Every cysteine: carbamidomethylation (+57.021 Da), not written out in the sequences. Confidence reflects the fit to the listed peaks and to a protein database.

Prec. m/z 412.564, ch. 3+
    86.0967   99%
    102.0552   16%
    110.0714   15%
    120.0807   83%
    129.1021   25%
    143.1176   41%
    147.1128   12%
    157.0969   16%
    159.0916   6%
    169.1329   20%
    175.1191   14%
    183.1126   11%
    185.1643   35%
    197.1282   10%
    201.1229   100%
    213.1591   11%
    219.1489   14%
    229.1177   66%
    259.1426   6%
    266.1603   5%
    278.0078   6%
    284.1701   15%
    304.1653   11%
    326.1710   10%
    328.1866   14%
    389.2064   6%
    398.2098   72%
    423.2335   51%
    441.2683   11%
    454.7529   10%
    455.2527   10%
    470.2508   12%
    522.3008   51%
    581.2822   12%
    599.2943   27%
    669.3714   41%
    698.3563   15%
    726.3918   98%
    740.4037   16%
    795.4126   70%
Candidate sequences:
#1 VEVLPVEWHK (prob. 99%)
Formula: C59H90N14O15
Precursor neutral mass: 1234.670 Da
Order not shown by the fragments: V1-E2
Peak annotations:
ion	m/z
y(1)	147.1128
y(2)	284.1701
y(3)	470.2508
y(4)	599.2943
y(5)	698.3563
y(6)	795.4126
y(6)(2+)	398.2098
y(7)(2+)	454.7529
b(2)	229.1177
b(3)	328.1866
b(4)	441.2683
y(1)-18	129.1021
y(2)-18	266.1603
y(4)-18	581.2822
y(6)-18(2+)	389.2064
a(2)	201.1229
PV-28 internal	169.1329
VL-28 internal	185.1643
PV internal	197.1282
VL internal	213.1591
PVE internal	326.1710
immonium L/I	86.0967
immonium E	102.0552
immonium H	110.0714
immonium W	159.0916
y(7)(2+)+i	455.2527

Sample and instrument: Sample conditions: material: salivary glands (mature females); extract: soluble protein, trypsin digest. For digestion, trypsin was used. Recorded on Q Exactive Plus.